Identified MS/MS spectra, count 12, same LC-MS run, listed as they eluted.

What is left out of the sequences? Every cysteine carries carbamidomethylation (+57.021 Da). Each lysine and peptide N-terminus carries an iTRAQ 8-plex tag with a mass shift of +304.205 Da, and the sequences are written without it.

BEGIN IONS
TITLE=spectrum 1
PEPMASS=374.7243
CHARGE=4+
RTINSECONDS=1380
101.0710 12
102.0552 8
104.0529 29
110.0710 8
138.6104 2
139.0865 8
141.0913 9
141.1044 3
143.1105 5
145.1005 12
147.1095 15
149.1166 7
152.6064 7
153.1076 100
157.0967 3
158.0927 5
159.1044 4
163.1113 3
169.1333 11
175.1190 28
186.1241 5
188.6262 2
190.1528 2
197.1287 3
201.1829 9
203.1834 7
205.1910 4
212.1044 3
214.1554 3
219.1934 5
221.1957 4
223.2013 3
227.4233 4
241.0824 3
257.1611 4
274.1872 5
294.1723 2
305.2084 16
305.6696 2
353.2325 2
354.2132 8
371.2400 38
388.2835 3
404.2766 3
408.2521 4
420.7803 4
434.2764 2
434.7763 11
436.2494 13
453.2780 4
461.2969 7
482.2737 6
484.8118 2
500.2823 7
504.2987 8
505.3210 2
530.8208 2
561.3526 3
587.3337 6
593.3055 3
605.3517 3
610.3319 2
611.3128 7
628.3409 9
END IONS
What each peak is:
ion	m/z
y1	175.1190
y2	274.1872
y3	371.2400
y3^2	186.1241
y4	500.2823
y5	628.3409
y6^2	530.8208
y6^3	354.2132
b1	436.2494
b2^2	434.7763
y1-NH3	158.0927
y2-NH3	257.1611
y4-H2O	482.2737
y5-H2O	610.3319
y5-NH3	611.3128
y5-H2O^2	305.6696
a1	408.2521
immonium Q	101.0710
immonium E	102.0552
immonium M	104.0529
Suggested sequence: MKQEPVR - very high, 99%
Modifications: only the fixed ones
Precursor error: -8.1 ppm

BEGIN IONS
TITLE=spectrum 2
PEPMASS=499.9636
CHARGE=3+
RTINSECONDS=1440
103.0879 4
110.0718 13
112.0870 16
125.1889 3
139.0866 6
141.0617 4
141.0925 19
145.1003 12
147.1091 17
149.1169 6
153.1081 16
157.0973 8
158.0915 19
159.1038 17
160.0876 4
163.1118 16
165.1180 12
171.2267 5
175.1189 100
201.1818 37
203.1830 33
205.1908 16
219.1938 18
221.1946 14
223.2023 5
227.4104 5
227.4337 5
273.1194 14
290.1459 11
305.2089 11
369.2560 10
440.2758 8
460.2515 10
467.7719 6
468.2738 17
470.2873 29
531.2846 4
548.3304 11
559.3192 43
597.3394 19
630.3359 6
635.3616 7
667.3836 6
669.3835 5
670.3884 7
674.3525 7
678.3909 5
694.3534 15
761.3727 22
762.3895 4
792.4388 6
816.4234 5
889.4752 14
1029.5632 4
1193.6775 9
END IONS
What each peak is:
ion	m/z
y1	175.1189
y2	290.1459
y4	460.2515
y5	559.3192
y6	674.3525
y7	761.3727
b1^2	369.2560
b3^2	470.2873
b5^2	548.3304
y1-NH3	158.0915
y2-NH3	273.1194
immonium R-NH3	112.0870
Suggested sequence: KSDVGLDR - very high, 99%
Modifications: only the fixed ones
Precursor error: -5.5 ppm

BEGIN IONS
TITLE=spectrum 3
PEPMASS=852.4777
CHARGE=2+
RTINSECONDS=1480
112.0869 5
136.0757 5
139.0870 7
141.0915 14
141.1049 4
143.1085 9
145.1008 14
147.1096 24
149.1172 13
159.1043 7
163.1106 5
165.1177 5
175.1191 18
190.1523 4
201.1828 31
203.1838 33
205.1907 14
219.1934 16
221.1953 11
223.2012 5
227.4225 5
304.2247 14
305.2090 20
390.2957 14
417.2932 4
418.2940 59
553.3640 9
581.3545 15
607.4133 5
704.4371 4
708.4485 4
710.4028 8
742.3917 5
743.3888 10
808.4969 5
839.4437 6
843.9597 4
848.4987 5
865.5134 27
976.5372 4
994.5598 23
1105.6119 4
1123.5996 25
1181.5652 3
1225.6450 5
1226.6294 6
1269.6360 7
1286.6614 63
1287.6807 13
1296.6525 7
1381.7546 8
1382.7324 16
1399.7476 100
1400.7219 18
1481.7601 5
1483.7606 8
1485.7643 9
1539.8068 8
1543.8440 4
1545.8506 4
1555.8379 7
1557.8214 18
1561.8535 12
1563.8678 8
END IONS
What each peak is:
ion	m/z
y1	175.1191
y2	607.4133
y4	808.4969
y5	865.5134
y6	994.5598
y7	1123.5996
y8	1286.6614
b1	418.2940
b2	581.3545
b3	710.4028
b4	839.4437
y3-NH3	704.4371
y5-NH3	848.4987
y6-H2O	976.5372
y8-NH3	1269.6360
a1	390.2957
a2	553.3640
precursor-NH3^2	843.9597
immonium R-NH3	112.0869
immonium Y	136.0757
Suggested sequence: LYEEGSNKR - very high, 99%
Modifications: only the fixed ones
Precursor error: -3.2 ppm
Organism: Capra hircus

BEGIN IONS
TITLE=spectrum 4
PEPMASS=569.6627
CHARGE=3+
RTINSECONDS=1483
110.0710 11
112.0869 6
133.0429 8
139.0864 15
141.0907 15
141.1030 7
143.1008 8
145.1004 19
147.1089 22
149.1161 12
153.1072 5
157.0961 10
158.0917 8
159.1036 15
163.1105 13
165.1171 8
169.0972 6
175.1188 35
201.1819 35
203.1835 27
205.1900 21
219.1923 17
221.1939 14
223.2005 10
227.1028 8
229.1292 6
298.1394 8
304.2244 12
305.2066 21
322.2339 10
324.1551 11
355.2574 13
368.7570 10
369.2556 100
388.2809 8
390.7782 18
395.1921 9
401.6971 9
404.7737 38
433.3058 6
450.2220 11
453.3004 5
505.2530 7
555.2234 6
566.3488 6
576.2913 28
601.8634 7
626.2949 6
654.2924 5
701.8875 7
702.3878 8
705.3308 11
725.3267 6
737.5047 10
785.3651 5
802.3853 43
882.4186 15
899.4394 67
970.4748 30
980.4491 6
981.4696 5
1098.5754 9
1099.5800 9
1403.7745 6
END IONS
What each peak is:
ion	m/z
y1	175.1188
y4	505.2530
y5	576.2913
y6	705.3308
y7	802.3853
y7^2	401.6971
y8	899.4394
y8^2	450.2220
y9	970.4748
b1	737.5047
b1^2	369.2556
b2^2	404.7737
b3^2	453.3004
b5^2	566.3488
b6^2	601.8634
y1-NH3	158.0917
y2-NH3	229.1292
y7-NH3	785.3651
y8-NH3	882.4186
int. AP-CO	141.1030
int. AP	169.0972
int. PE	227.1028
int. PEA	298.1394
int. PPE	324.1551
int. APPE	395.1921
int. PPEAC	555.2234
int. PPEACV	654.2924
immonium R-NH3	112.0869
immonium C(cam)	133.0429
Suggested sequence: KAPPEACVAR - very high, 99%
Modifications: only the fixed ones
Precursor error: -5.6 ppm

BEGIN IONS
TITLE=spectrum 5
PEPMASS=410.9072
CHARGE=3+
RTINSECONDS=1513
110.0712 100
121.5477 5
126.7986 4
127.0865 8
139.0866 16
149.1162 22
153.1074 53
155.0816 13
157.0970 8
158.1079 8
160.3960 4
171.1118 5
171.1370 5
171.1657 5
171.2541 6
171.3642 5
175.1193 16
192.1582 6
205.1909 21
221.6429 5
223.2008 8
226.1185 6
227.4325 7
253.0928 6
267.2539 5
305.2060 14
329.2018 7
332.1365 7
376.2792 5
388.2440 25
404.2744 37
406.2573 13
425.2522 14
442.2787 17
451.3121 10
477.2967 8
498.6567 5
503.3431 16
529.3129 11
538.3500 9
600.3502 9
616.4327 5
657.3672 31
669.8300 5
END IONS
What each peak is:
ion	m/z
y1	175.1193
y4	442.2787
y4^2	221.6429
y5	529.3129
y6	600.3502
y7	657.3672
b1	406.2573
b2	477.2967
y4-NH3	425.2522
int. APG	226.1185
Suggested sequence: TAPGASPGLR - very high, 99%
Modifications: only the fixed ones
Precursor error: -3.0 ppm
Organism: Capra hircus

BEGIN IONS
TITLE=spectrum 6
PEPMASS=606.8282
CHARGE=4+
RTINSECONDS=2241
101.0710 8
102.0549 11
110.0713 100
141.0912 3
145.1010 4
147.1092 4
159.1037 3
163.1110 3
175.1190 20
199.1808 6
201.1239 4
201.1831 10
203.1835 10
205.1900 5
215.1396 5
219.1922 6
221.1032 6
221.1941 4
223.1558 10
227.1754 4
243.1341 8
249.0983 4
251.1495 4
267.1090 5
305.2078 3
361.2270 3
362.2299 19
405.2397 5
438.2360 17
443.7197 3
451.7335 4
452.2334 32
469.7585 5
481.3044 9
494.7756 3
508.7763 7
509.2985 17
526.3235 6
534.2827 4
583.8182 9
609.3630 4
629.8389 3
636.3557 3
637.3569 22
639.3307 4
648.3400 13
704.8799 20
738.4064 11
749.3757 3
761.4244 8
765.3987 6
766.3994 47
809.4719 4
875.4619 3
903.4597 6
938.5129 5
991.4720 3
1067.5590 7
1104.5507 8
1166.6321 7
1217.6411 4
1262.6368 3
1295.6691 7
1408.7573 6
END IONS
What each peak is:
ion	m/z
y1	175.1190
y4	809.4719
y4^2	405.2397
y5	938.5129
y5^2	469.7585
y6	1067.5590
y6^2	534.2827
y7	1166.6321
y7^2	583.8182
y8	1295.6691
y8^2	648.3400
y9	1408.7573
y9^2	704.8799
y10^2	761.4244
y13^3	639.3307
b1	362.2299
b2	509.2985
b3	637.3569
b4	766.3994
b5	903.4597
b5^2	452.2334
b6^2	508.7763
b8^2	629.8389
b4-NH3	749.3757
b5-NH3^2	443.7197
a2	481.3044
a3	609.3630
a4	738.4064
a5	875.4619
int. II-CO	199.1808
int. IE-CO	215.1396
int. HI-CO	223.1558
int. II	227.1754
int. IE	243.1341
int. EH-H2O	249.0983
int. HI	251.1495
int. EH	267.1090
immonium Q	101.0710
immonium E	102.0549
immonium H	110.0713
Suggested sequence: GFQEHIIEVEESKDR - very high, 99%
Modifications: only the fixed ones
Precursor error: -2.8 ppm

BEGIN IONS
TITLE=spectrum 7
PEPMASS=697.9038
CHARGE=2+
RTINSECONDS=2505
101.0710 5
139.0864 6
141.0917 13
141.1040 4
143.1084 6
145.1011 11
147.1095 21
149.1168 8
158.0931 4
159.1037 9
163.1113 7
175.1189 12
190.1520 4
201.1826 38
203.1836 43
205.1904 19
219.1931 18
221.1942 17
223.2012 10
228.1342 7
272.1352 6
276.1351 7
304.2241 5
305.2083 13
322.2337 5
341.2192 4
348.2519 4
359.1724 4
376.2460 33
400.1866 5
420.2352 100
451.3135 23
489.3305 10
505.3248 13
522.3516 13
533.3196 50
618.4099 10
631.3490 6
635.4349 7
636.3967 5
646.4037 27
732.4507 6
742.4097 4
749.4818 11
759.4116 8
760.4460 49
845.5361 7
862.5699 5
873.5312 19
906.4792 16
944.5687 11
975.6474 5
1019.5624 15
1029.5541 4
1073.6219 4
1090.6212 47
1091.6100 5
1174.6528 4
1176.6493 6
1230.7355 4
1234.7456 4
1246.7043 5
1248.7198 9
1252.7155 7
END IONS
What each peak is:
ion	m/z
y1	175.1189
y5	631.3490
y6	759.4116
y7	906.4792
y8	1019.5624
b1	376.2460
b2	489.3305
b3	636.3967
y1-NH3	158.0931
y2-NH3	272.1352
y3-NH3	400.1866
a1	348.2519
immonium Q	101.0710
Suggested sequence: AIFQTIQNR - high, 90%
Modifications: only the fixed ones
Precursor error: -3.9 ppm

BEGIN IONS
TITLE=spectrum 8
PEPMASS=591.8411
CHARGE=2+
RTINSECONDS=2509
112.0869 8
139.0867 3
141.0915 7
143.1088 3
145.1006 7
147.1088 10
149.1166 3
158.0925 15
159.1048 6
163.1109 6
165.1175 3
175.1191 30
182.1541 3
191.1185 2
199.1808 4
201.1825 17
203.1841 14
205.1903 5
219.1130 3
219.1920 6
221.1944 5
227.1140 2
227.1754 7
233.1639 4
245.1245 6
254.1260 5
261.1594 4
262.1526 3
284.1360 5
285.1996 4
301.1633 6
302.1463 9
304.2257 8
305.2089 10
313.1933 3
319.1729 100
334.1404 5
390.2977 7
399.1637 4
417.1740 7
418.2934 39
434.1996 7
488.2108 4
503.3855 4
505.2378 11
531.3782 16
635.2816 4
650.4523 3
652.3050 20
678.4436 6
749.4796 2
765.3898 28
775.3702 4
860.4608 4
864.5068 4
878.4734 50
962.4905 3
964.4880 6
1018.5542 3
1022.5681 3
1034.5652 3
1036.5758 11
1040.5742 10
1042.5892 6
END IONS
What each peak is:
ion	m/z
y1	175.1191
y2	262.1526
y3	319.1729
y4	434.1996
y5	505.2378
y6	652.3050
y7	765.3898
b1	418.2934
b2	531.3782
b3	678.4436
b4	749.4796
b5	864.5068
y1-NH3	158.0925
y2-NH3	245.1245
y3-H2O	301.1633
y3-NH3	302.1463
y4-NH3	417.1740
y5-NH3	488.2108
y6-NH3	635.2816
a1	390.2977
a2	503.3855
a3	650.4523
int. FA-CO	191.1185
int. FA	219.1130
int. LF-CO	233.1639
int. LF	261.1594
int. FAD	334.1404
immonium R-NH3	112.0869
Suggested sequence: LLFADGSR - very high, 99%
Modifications: only the fixed ones
Precursor error: -2.9 ppm

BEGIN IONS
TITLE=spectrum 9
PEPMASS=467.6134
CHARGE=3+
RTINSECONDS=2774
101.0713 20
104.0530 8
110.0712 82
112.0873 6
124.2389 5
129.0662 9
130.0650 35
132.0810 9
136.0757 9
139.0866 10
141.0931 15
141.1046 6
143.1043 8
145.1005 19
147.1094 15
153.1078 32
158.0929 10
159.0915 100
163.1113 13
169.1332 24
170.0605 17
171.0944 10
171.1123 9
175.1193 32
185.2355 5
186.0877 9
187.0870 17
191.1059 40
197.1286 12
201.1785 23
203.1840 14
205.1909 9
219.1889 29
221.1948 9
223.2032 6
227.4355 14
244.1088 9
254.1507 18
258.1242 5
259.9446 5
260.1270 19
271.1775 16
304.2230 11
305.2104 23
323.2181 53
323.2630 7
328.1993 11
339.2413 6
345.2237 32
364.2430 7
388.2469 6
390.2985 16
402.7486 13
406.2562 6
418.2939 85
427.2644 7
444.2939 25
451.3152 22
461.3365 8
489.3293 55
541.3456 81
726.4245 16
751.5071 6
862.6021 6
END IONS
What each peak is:
ion	m/z
y1	175.1193
y3	345.2237
y4	444.2939
y5	541.3456
y5^2	271.1775
y7	726.4245
b1	418.2939
b2	489.3293
y1-NH3	158.0929
y3-NH3	328.1993
y4-NH3	427.2644
a1	390.2985
a2	461.3365
int. PVG	254.1507
immonium Q	101.0713
immonium R-NH3	112.0873
immonium W	159.0915
cleaved tag	305.2104
Suggested sequence: LAWGQPVGLR - very high, 99%
Modifications: only the fixed ones
Precursor error: -4.2 ppm

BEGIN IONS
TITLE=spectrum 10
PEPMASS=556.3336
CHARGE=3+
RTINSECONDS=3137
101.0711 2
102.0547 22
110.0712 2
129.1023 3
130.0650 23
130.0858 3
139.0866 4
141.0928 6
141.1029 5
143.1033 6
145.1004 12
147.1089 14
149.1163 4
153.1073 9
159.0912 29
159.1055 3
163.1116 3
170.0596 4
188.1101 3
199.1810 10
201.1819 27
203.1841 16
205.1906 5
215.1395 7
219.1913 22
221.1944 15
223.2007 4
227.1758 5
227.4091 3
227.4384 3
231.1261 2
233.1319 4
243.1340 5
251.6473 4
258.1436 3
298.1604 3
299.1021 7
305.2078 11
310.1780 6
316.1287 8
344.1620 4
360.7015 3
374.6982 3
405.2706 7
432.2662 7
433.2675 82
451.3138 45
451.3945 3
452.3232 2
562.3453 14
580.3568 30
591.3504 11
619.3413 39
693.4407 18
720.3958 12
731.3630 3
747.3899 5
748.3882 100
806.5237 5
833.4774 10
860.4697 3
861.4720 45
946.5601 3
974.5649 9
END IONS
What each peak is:
ion	m/z
y1	451.3138
y2	580.3568
y3	693.4407
y4	806.5237
b1	433.2675
b2	619.3413
b3	748.3882
b4	861.4720
y2-H2O	562.3453
b3-NH3	731.3630
a1	405.2706
a2	591.3504
a3	720.3958
a4	833.4774
int. LL-CO	199.1810
int. EL-CO	215.1395
int. LL	227.1758
int. EL	243.1340
int. WE	316.1287
immonium Q	101.0711
immonium E	102.0547
immonium W	159.0912
Suggested sequence: QWELLLEK - very high, 99%
Modifications: only the fixed ones
Precursor error: -7.5 ppm

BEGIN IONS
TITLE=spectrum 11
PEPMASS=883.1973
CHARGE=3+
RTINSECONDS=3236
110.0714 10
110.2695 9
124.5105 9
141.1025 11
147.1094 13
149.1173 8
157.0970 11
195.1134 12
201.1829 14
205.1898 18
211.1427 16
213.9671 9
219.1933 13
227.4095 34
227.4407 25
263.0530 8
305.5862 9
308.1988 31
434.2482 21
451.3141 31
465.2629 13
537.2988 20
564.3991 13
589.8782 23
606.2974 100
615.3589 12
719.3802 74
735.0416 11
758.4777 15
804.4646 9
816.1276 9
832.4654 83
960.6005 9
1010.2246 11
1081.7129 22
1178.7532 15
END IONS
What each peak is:
ion	m/z
y1	451.3141
y2	564.3991
y4	758.4777
y7	1081.7129
y8	1178.7532
y8^2	589.8782
b1	434.2482
b3	606.2974
b4	719.3802
b5	832.4654
int. PP	195.1134
int. IP	211.1427
int. PPLTGA	537.2988
int. PPLIGH	615.3589
immonium H	110.0714
Suggested sequence: EGDIIPPLTGATPPLIGHLK - high, 90%
Modifications: only the fixed ones
Precursor error: +4.9 ppm
Organism: Capra hircus

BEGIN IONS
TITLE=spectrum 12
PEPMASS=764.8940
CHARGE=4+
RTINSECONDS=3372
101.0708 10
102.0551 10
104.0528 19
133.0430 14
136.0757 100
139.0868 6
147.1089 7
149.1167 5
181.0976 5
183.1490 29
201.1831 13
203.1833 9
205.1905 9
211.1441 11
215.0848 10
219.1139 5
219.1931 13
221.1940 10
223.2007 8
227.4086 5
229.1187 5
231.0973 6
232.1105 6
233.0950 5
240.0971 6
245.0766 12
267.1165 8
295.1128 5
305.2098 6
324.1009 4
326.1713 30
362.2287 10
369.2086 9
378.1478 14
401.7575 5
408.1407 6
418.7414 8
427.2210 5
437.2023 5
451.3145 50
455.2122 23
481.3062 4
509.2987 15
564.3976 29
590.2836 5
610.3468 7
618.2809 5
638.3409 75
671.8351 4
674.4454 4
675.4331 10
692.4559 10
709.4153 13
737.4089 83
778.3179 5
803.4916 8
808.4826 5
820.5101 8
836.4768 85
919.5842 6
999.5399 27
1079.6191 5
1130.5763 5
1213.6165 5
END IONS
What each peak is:
ion	m/z
y1	451.3145
y2	564.3976
y3	692.4559
y4	820.5101
y5	919.5842
y6	1079.6191
b1	362.2287
b2	509.2987
b3	638.3409
b4	737.4089
b5	836.4768
b6	999.5399
b7	1130.5763
y3-H2O	674.4454
y3-NH3	675.4331
y4-NH3	803.4916
b8-H2O	1213.6165
a2	481.3062
a3	610.3468
a4	709.4153
a5	808.4826
int. PI-CO	183.1490
int. PI	211.1441
int. MT-H2O	215.0848
int. EV	229.1187
int. TE	231.0973
int. MT	233.0950
int. DE	245.0766
int. YC	324.1009
int. PID	326.1713
int. EPID	455.2122
immonium Q	101.0708
immonium E	102.0551
immonium M	104.0528
immonium C(cam)	133.0430
immonium Y	136.0757
cleaved tag	305.2098
Suggested sequence: GFEVVYMTEPIDEYCVQQLK - very high, 98%
Modifications: only the fixed ones
Precursor error: -0.9 ppm

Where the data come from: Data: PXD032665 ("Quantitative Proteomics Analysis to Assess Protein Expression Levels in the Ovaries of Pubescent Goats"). The analysed material came from Capra hircus. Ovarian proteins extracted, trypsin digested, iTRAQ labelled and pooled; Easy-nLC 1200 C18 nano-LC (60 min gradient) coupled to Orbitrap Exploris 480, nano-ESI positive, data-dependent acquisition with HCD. Sample details: strain: Anhui white goat; material: ovary; itraq mix: prepubertal and pubertal ovaries. The sample was digested using trypsin.